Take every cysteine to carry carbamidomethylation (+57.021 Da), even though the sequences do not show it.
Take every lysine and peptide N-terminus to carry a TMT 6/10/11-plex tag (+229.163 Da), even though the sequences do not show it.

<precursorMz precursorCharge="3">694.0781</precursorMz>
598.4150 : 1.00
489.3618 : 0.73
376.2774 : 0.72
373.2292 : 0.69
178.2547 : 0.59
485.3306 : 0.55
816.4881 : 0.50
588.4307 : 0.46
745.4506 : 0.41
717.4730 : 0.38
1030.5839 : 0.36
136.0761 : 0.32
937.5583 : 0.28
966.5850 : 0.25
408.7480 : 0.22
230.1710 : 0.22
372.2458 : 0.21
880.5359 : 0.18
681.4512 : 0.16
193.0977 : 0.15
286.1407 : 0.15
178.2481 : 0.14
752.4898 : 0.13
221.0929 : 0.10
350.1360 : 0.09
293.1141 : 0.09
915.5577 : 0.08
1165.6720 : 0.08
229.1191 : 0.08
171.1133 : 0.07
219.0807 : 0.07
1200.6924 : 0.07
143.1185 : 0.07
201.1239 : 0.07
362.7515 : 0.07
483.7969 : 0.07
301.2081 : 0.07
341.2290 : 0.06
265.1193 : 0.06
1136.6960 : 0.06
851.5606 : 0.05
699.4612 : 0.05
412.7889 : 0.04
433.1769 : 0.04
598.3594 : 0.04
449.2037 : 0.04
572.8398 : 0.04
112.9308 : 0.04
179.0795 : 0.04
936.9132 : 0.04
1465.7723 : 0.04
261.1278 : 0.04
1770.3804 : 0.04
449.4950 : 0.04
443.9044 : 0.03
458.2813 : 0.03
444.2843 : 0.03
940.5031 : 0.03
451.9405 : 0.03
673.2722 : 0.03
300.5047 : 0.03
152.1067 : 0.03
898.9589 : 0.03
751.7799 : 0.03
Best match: AALLM[Oxidation]AVDLGYEVIK, 0.99
Chemical formula: C90[13C]8H164N18[15N]2O26S
Calculated mass: 2079.2055 Da
Intensity explained: 77%
Backbone bonds with an ion: 14 of 14
Order not fixed by the main ion series: none
Annotated peaks: 376.2774 y1 | 489.3618 y2 | 588.4307 y3 | 717.4730 y4 | 880.5359 y5 | 937.5583 y6 | 1165.6720 y8 | 301.2081 b1 | 372.2458 b2 | 485.3306 b3 | 598.4150 b4 | 745.4506 b5 | 816.4881 b6 | 915.5577 b7 | 1030.5839 b8 | 1200.6924 b10 | 699.4612 y4-18 | 681.4512 b5-64 | 752.4898 b6-64 | 851.5606 b7-64 | 966.5850 b8-64 | 1136.6960 b10-64 | 143.1185 int AV-28 | 171.1133 int AV | 193.0977 int GY-28 | 201.1239 int DL-28 | 219.0807 int M[Oxidation]A | 221.0929 int GY | 229.1191 int DL | 261.1278 int LM[Oxidation] | 265.1193 int YE-28 | 286.1407 int AVD | 293.1141 int YE | 350.1360 int GYE | 433.1769 int M[Oxidation]AVD | 449.2037 int DLGY | 136.0761 immonium Y | 230.1710 tag ion

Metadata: Taxon: Desulfitobacterium hafniense DCB-2. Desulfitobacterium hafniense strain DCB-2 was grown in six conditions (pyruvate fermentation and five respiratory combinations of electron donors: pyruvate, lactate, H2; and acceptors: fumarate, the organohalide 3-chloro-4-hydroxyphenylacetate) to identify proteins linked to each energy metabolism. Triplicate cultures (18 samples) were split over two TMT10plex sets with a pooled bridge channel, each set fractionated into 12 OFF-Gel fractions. Cell pellets sonicated, SDS-solubilised, FASP digestion with Lys-C/trypsin, TMT10plex labelling, pooled, OFF-Gel fractionation into 12 fractions; nano RP C18 LC on Orbitrap Fusion Lumos, top-speed DDA with HCD. Sample conditions: strain: DCB-2; material: cells; extract: OFF-Gel peptide fraction; fraction: 02. Digestion was done with trypsin. Spectra were recorded on Orbitrap Fusion Lumos using HCD fragmentation.